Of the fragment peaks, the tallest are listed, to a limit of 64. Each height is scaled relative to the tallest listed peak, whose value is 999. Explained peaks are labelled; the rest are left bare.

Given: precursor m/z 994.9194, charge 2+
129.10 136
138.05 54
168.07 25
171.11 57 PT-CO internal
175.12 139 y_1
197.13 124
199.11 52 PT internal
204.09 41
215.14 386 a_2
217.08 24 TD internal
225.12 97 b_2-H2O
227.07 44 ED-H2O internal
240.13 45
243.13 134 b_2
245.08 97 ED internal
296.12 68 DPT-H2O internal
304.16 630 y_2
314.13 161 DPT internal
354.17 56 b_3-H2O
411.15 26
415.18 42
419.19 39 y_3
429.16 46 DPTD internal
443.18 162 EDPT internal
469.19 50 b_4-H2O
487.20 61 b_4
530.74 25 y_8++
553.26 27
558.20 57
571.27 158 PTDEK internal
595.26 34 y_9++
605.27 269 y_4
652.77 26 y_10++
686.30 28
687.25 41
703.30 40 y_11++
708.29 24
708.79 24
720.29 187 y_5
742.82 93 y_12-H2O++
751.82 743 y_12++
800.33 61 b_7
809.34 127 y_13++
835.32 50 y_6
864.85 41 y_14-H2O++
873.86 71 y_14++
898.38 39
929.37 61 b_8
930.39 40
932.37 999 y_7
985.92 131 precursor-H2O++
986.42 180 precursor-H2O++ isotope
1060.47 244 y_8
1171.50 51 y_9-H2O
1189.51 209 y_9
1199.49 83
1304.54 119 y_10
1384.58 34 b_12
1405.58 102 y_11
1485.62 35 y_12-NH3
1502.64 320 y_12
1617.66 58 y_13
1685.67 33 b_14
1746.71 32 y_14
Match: EIEDPTDEKPDDWDER
Probability correct: 99%
Runners-up: none found
Calculated mass: 1987.8283 Da
Share of listed intensity explained: 89%
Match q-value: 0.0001
Neutral mass: 1987.824 Da
Residues the ladder does not order: E1-I2

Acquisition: Biological source: Bos taurus. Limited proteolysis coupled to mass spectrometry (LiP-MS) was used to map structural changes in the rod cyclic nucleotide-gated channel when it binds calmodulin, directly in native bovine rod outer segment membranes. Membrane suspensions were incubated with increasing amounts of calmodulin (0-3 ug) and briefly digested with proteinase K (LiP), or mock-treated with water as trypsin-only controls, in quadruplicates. Recorded for this sample: material: rod outer segment membranes. The proteins underwent trypsin digestion. Setup: Orbitrap Exploris 480, HCD.